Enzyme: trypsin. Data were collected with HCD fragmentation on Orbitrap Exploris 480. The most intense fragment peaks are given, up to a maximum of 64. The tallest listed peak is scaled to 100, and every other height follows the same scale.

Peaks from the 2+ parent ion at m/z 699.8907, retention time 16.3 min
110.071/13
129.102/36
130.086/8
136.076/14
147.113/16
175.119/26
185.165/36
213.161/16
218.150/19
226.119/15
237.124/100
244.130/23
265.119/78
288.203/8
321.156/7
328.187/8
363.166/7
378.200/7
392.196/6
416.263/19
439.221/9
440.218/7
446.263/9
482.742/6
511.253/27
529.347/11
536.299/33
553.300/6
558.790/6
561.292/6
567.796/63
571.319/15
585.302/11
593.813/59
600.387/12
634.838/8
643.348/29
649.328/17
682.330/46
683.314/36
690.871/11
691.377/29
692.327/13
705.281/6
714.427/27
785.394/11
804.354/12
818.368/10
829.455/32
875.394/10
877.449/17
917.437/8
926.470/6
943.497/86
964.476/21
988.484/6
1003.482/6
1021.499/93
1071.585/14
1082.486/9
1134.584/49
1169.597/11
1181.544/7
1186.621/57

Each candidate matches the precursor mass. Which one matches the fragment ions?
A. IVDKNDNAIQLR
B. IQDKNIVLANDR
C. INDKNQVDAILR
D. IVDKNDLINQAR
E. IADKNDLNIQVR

Candidate A.

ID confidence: 99%
Labelled peaks: y1 at 175.12, a2 at 185.17, b2 at 213.16, y2 at 288.20, b3 at 328.19, y3 at 416.26, y4 at 529.35, y9^2+ at 536.30, b5-NH3 at 553.30, y10-NH3^2+ at 585.30, y10^2+ at 593.81, y5 at 600.39, y11-NH3^2+ at 634.84, y11^2+ at 643.35, parent-NH3^2+ at 691.38, y6 at 714.43, y7 at 829.46, y8-NH3 at 926.47, y8 at 943.50, y9 at 1071.59, y10-NH3 at 1169.60, y10 at 1186.62